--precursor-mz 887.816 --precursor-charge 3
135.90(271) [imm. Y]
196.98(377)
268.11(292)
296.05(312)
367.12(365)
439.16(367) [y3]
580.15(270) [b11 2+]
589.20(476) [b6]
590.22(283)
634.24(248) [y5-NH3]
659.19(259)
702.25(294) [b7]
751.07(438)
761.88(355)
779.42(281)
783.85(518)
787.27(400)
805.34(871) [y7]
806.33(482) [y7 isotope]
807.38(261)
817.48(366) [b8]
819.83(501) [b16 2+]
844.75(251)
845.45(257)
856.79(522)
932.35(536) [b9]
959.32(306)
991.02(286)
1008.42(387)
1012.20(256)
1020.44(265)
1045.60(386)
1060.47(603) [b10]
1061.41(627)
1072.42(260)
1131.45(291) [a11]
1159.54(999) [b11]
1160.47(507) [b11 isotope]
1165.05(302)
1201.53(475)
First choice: HGPIALLDDQVPVVAIAM(+15.99)PGLVYEK - 90%
PTMs: oxidation on M18 | Monoisotopic mass: 2660.4248 Da | Share of listed intensity explained: 45% | Backbone bonds with an ion: 9 of 24 | Taxon: Trichodesmium erythraeum | Measured neutral mass: 2660.426 Da

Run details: Derived from Trichodesmium erythraeum IMS101. Recorded for this sample: strain: IMS101. The proteins were cleaved with trypsin. Spectra were acquired on Orbitrap Fusion. Fragment m/z values are accurate only to about 0.5.